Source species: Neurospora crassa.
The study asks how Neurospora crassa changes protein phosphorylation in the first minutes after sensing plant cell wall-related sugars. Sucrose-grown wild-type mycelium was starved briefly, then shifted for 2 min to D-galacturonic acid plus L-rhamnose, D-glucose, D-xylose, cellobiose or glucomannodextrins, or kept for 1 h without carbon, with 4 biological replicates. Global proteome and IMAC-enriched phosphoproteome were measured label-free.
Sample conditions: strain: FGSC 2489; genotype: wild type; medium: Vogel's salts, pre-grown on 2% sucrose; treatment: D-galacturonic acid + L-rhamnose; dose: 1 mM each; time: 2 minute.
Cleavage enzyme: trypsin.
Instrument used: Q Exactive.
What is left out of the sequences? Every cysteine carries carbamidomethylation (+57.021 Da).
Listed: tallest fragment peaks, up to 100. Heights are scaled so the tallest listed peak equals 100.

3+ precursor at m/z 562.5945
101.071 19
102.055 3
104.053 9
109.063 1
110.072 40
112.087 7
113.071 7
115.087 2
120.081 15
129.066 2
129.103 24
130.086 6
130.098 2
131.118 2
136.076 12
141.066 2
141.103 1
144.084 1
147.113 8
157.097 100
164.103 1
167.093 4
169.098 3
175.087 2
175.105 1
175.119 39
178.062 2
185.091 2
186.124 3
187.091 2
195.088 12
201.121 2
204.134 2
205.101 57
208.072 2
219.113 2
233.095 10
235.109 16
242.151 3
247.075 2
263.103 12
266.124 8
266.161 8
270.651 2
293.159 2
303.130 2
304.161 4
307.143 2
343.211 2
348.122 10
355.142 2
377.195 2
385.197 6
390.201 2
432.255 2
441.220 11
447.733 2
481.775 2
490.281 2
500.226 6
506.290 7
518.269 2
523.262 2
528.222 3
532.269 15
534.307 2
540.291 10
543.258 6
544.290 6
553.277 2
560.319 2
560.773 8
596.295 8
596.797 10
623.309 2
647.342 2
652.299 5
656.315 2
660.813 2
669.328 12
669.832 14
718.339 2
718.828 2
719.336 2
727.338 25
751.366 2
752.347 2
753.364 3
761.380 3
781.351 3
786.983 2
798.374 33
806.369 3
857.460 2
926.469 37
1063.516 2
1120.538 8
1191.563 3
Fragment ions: y1 at 175.119; y2 at 304.161; y3 at 441.220; y4 at 540.291; y4^2 at 270.651; y5 at 669.328; y6 at 798.374; y7 at 926.469; y8 at 1063.516; y8^2 at 532.269; y9 at 1120.538; y9^2 at 560.773; y10 at 1191.563; y10^2 at 596.295; y11^2 at 669.832; y12^2 at 727.338; b2 at 233.095; b3 at 348.122; y4-NH3 at 523.262; y5-NH3 at 652.299; y6-NH3 at 781.351; y11-H2O^2 at 660.813; y12-H2O^2 at 718.339; y12-NH3^2 at 718.828; b9-H2O^2 at 500.226; a2 at 205.101; internal AG-CO at 101.071; internal AG at 129.066; internal GH-CO at 167.093; internal GH at 195.088; internal FA at 219.113; internal DF-CO at 235.109; internal MD at 247.075; internal DF at 263.103; internal AGH at 266.124; internal HK at 266.161; imm E at 102.055; imm M at 104.053; imm H at 110.072; imm R-NH3 at 112.087; imm F at 120.081; y10^2 isotope at 596.797; y12-NH3^2 isotope at 719.336
Putative peptide: TMDFAGHKEEVHER
Match probability: 0.99
Mods: none | Chemical formula: C71H108N22O24S | From protein: Ketol-acid reductoisomerase, mitochondrial (ilv-2, P38674) | Residues the ladder does not order: T1-M2